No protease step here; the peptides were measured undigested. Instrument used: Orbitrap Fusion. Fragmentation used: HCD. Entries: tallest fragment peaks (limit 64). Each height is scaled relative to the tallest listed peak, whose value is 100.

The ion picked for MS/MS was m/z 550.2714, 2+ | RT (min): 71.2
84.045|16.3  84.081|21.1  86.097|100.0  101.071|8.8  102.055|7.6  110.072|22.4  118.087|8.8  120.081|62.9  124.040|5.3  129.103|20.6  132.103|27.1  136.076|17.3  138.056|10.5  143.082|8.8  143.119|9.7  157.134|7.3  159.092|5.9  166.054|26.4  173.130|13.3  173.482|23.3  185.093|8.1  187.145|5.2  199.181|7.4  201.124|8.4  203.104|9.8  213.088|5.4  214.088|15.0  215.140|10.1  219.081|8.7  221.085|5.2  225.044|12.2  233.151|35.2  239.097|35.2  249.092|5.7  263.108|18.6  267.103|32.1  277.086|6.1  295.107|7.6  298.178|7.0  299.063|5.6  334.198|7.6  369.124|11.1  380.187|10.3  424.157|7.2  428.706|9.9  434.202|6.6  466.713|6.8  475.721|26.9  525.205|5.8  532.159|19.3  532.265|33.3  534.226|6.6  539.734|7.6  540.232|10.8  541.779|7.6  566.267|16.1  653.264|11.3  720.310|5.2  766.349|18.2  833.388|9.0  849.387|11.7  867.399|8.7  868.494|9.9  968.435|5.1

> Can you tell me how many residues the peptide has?
It contains 9 residues.

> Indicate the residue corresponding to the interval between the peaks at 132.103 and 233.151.
The separation is 101.048, consistent with threonine (T) at residue mass 101.048.

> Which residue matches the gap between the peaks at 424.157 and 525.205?
The observed gap, 101.048, agrees with the residue mass of threonine (T), 101.048.

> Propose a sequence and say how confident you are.
FM[+15.9949]ETQITTL
Confidence: 0.99

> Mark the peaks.
132.103 = y1; 233.151 = y2; 334.198 = y3; 424.157 = b3; 525.205 = b4; 653.264 = b5; 766.349 = b6; 867.399 = b7; 215.140 = y2-H2O; 849.387 = b7-H2O; 84.045 = immonium E-H2O; 86.097 = immonium L/I; 101.071 = immonium Q; 102.055 = immonium E; 120.081 = immonium F
Likely interfering peptide: SMSDLWITM[+15.9949] [z=2] - 166.054 = y1; 219.081 = b2; 267.103 = y2; 380.187 = y3; 534.226 = b5; 566.267 = y4; 720.310 = b6; 833.388 = b7